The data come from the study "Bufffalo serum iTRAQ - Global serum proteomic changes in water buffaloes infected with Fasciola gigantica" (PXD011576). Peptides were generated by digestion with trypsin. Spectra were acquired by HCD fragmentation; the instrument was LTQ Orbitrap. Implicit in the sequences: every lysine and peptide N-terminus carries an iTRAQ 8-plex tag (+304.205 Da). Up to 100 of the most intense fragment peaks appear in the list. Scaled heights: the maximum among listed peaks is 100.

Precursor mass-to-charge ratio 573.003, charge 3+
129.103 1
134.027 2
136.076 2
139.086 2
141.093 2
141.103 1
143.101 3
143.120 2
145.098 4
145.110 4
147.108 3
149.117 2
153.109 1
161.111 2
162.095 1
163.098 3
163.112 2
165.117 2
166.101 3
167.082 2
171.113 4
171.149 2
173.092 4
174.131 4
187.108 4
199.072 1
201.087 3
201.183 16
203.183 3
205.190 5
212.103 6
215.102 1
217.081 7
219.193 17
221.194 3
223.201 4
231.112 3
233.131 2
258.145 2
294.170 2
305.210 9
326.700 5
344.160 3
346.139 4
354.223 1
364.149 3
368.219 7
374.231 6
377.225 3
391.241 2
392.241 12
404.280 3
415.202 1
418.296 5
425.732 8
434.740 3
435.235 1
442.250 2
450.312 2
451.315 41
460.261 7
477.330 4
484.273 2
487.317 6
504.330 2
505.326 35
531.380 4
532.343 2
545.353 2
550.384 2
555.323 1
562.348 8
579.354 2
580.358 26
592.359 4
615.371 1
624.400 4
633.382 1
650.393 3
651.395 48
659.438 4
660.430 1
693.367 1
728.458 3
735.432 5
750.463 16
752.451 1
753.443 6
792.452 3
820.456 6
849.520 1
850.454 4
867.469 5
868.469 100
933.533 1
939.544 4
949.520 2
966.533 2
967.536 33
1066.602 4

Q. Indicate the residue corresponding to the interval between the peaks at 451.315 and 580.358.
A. The match is glutamate (E): gap 129.043, residue mass 129.043.

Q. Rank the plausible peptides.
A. SLFTDVVAEK 0.99

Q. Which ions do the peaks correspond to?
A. b5 868.469, y3 651.395, y1 451.315, b2 505.326, b6 967.536, y2 580.358, y4 750.463, b1 392.241, whole tag 305.210, y2-H2O 562.348, internal TD 217.081, b2-H2O 487.317, b4 753.443, b4-H2O 735.432, a2 477.330, b7 1066.602, internal VA 171.113, a6 939.544, b5-H2O 850.454, a3 624.400, internal AE-CO 173.092, internal DV-CO 187.108, internal FTD-H2O 346.139, internal AE 201.087, internal FTD 364.149, b6-H2O 949.520, internal TD-H2O 199.072, y3-H2O 633.382, internal DV 215.102